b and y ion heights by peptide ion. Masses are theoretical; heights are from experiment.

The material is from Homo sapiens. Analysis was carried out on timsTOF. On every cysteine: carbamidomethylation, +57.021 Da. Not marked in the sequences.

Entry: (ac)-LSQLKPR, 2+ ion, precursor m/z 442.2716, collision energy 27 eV
243.134 19 b(2)
272.172 40 y(2)
371.193 32 b(3)
400.267 100 y(3)
513.351 69 y(4)
641.409 76 y(5)
728.441 26 y(6)

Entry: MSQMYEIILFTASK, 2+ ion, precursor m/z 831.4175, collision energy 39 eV
234.145 12 y(2)
305.182 15 y(3)
347.138 73 b(3)
406.230 56 y(4)
478.179 18 b(4)
553.298 42 y(5)
641.242 27 b(5)
666.382 100 y(6)
770.285 22 b(6)
779.466 22 y(7)
883.369 16 b(7)
892.550 39 y(8)
996.453 15 b(8)
1021.593 52 y(9)
1109.537 10 b(9)
1184.656 21 y(10)
1315.697 34 y(11)
1443.755 8 y(12)
1530.787 15 y(13)

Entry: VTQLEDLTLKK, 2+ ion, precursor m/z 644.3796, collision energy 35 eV
275.208 45 y(2)
329.182 56 b(3)
388.292 55 y(3)
442.266 68 b(4)
489.340 100 y(4)
571.309 44 b(5)
602.424 96 y(5)
686.336 92 b(6)
717.451 40 y(6)
799.420 35 b(7)
846.493 86 y(7)
959.577 62 y(8)
1013.551 37 b(9)
1087.636 45 y(9)
1188.683 61 y(10)